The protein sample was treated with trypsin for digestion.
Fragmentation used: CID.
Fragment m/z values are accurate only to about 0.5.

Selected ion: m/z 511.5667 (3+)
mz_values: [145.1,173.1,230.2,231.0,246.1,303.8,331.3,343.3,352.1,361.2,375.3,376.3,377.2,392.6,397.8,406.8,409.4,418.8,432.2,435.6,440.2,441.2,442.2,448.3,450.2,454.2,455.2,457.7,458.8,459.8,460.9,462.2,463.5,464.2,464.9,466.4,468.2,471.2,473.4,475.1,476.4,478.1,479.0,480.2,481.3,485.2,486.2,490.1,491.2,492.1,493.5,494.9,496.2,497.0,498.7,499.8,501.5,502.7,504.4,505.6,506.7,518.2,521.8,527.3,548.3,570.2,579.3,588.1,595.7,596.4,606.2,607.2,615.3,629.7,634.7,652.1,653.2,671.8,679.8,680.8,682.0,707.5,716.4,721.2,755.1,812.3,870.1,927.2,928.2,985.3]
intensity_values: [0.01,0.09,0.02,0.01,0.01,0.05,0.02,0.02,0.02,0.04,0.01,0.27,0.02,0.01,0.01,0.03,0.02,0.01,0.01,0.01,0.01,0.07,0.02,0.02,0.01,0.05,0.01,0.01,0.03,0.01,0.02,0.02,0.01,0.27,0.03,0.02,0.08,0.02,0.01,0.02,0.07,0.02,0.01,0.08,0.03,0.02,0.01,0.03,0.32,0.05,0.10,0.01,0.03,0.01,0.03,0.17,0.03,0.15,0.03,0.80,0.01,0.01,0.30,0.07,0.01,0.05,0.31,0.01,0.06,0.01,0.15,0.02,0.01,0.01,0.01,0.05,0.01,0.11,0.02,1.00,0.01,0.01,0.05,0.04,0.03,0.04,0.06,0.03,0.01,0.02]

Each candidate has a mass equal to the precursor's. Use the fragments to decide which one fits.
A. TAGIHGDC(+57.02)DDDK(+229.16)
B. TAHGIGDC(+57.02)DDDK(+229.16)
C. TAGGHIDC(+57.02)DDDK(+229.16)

Option: A; peptide: TAGIHGDC(+57.02)DDDK(+229.16). Matched b and y ions stand at 24 for A, 21 for B and 20 for C.

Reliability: very high
Ion assignments: b2 at 173.1, y4^2+ at 361.2, y1 at 376.3, y1 isotope at 377.2, b8^2+ at 406.8, y5^2+ at 441.2, b5-H2O at 462.2, b9^2+ at 464.2, b5 at 480.2, b5 isotope at 481.3, y2 at 491.2, y2 isotope at 492.1, y6^2+ at 498.7, precursor-H2O^3+ at 505.6, b10^2+ at 521.8, y7^2+ at 527.3, b11^2+ at 579.3, y8^2+ at 595.7, y3 at 606.2, y3 isotope at 607.2, y10-H2O^2+ at 671.8, y10^2+ at 680.8, y11^2+ at 716.4, y4 at 721.2, b8 at 812.3, b9 at 927.2, b9 isotope at 928.2